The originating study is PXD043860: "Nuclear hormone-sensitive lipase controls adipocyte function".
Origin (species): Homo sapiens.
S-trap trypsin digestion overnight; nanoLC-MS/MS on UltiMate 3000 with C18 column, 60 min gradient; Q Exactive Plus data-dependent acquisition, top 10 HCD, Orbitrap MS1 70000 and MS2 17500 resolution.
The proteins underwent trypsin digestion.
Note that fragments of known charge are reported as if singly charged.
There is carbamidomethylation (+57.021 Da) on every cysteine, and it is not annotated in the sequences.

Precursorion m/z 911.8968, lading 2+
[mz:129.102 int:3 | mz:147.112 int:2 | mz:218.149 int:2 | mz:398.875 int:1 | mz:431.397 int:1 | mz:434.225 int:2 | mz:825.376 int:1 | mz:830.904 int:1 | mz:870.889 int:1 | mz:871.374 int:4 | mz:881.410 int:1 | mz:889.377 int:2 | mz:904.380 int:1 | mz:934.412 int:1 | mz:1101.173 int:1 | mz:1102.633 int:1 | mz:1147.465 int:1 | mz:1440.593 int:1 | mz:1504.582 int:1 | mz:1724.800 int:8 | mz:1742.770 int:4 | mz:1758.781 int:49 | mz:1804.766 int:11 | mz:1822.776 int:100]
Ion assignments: y1-H2O (129.10) | y1 (147.11) | y2 (218.15) | y4 (434.23) | b7-H2O (871.37) | b7 (889.38) | y8 (934.41) | b9 (1147.47) | b12-CH4SO (1440.59) | b12 (1504.58) | p (1822.78)
Best match: RQM(ox)VNEDEENQDTAK, 90%
PTMs: oxidation on M3; Molecular formula: C70H115N23O32S; Error: -0.5 ppm; Cleavages seen: 6 of 14; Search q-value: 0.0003; Observed mass: 1821.779 Da